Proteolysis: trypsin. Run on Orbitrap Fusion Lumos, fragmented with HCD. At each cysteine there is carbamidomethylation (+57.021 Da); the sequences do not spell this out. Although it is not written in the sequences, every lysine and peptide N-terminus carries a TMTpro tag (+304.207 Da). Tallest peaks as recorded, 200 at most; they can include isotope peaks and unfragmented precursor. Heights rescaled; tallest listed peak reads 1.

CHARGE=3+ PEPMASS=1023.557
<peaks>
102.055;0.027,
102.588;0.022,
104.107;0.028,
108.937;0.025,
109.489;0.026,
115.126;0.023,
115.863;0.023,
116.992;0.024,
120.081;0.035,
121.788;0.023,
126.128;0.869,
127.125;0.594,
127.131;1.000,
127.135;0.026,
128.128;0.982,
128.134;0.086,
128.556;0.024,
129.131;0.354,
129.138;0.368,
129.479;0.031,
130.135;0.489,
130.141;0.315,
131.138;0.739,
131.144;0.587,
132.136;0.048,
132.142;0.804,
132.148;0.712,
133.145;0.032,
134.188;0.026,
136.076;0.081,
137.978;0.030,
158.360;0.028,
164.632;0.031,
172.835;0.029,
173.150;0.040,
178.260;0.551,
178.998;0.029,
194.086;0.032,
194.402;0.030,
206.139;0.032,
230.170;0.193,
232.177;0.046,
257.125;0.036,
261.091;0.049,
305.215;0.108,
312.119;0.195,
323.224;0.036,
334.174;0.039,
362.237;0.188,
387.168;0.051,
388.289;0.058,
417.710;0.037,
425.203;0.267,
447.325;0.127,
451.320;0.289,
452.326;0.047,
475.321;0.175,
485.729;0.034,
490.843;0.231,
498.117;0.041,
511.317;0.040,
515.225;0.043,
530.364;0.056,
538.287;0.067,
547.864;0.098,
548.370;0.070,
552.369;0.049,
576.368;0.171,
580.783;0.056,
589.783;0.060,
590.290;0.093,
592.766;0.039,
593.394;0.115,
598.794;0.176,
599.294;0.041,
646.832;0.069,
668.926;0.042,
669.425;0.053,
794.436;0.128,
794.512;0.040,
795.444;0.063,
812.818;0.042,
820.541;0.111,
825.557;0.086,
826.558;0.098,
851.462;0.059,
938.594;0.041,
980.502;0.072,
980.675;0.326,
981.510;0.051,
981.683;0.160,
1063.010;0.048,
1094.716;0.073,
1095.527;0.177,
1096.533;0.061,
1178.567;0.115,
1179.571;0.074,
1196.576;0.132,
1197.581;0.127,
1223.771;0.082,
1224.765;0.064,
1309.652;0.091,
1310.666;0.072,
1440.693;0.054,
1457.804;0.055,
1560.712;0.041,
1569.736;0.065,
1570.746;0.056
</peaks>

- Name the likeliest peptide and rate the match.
  GITW(diox)GEDTLMEYLENPKK
Estimated probability: 0.90

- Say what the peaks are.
  451.320 y1 | 980.675 y3 | 490.843 y3^2 | 1094.716 y4 | 547.864 y4^2 | 1223.771 y5 | 668.926 y6^2 | 362.237 b1 | 475.321 b2 | 576.368 b3 | 794.436 b4 | 851.462 b5 | 980.502 b6 | 1095.527 b7 | 1196.576 b8 | 1309.652 b9 | 1440.693 b10 | 1569.736 b11 | 1178.567 b8-H2O | 447.325 a2 | 261.091 internal-ME | 530.364 internal-PK | 102.055 Imm-E | 136.076 Imm-Y | 305.215 whole tag | 126.128 reporter ion | 127.125 reporter ion | 127.131 reporter ion | 127.135 reporter ion | 128.128 reporter ion | 128.134 reporter ion | 129.131 reporter ion | 129.138 reporter ion | 130.135 reporter ion | 130.141 reporter ion | 131.138 reporter ion | 131.144 reporter ion | 132.136 reporter ion | 132.142 reporter ion | 132.148 reporter ion | 133.145 reporter ion | 452.326 y1 M+1 | 548.370 y4^2 M+1 | 669.425 y6^2 M+1 | 795.444 b4 M+1 | 981.510 b6 M+1 | 981.683 y3 M+1 | 1096.533 b7 M+1 | 1179.571 b8-H2O M+1 | 1197.581 b8 M+1 | 1224.765 y5 M+1 | 1310.666 b9 M+1 | 1570.746 b11 M+1